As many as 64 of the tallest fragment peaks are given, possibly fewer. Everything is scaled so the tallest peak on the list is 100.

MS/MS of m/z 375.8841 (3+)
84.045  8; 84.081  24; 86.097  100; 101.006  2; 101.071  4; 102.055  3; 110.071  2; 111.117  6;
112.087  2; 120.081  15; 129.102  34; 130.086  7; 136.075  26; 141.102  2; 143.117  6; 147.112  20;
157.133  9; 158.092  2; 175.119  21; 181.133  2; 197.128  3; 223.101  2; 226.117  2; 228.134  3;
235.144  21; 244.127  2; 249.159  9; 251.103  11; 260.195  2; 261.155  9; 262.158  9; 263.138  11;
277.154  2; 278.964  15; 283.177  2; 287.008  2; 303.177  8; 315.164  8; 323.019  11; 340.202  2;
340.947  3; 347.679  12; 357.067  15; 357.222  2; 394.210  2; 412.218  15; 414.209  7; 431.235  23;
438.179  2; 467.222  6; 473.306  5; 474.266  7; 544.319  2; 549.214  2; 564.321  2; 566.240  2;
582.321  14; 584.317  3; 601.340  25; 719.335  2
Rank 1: KGEPLGLQQR
Match probability: 99%
Modified residues: none; Formula: C48H84N16O15; Calculated mass: 1124.6302 Da; Precursor mass error: +0.2 ppm; Matched intensity: 46%; Bonds covered: 7 of 9; Residues the ladder does not order: K1-E3
Fragment matches: 84.045 = Imm-E-H2O | 84.081 = Imm-K-NH3 | 86.097 = Imm-L/I | 101.071 = Imm-Q | 102.055 = Imm-E | 112.087 = Imm-R-NH3 | 158.092 = y(1)-NH3 | 175.119 = y(1) | 303.177 = y(2) | 315.164 = b(3) | 394.210 = b(4)-H2O | 412.218 = b(4) | 414.209 = y(3)-NH3 | 431.235 = y(3) | 544.319 = y(4) | 582.321 = b(6) | 584.317 = y(5)-NH3 | 601.340 = y(5)

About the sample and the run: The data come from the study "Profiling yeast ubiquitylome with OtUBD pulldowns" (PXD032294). The origin of the sample is Saccharomyces cerevisiae. The enzyme used for digestion was trypsin. Note that the instrument was Q Exactive.